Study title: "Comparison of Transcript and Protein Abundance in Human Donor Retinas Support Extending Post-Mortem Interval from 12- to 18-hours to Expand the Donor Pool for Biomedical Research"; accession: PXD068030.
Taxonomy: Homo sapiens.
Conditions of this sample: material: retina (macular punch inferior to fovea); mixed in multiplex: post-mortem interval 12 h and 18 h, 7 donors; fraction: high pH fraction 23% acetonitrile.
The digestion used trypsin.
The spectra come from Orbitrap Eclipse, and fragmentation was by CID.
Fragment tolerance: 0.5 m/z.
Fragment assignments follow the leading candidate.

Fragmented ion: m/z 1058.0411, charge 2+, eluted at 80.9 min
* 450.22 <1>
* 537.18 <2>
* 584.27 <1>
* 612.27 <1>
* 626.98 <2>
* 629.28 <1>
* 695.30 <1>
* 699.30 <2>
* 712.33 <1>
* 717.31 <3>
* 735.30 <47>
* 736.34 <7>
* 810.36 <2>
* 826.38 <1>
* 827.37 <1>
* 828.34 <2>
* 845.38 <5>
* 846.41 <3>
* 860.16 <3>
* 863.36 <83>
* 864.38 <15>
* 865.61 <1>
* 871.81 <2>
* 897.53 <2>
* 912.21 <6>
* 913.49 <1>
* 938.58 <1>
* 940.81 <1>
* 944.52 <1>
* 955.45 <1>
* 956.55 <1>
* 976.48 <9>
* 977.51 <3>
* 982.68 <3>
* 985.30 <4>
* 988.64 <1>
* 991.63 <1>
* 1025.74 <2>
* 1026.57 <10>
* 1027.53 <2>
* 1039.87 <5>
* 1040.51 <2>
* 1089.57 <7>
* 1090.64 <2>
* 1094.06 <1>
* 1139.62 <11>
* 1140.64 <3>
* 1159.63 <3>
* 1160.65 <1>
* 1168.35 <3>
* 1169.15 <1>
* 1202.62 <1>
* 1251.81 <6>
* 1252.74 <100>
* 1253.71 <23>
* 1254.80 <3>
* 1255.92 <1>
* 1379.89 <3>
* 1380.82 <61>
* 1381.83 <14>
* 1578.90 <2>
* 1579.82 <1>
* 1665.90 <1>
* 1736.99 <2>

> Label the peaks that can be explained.
y5 450.22, y8 +PTS 735.30, y9 +Q 863.36, y10 +I 976.48, y11 +L 1089.57, b7 1026.57, b8 +L 1139.62, b9 +I 1252.74, b10 +Q 1380.82, b12 +PT 1578.90, b13 +S 1665.90, b14 +A 1736.99, y8-18 717.31, y9-18 845.38, y8 13C 736.34, y9 13C 864.38, y10 13C 977.51, b7 13C 1027.53, y11 13C 1090.64, b8 13C 1140.64, b9 13C 1253.71, b10 13C 1381.83, b12 13C 1579.82

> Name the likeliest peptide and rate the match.
[+304.2071]-ATFSDSLLIQPTSAGSTD (confidence 99%)

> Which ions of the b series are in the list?
b7, b8, b9, b10, b12, b13 and b14.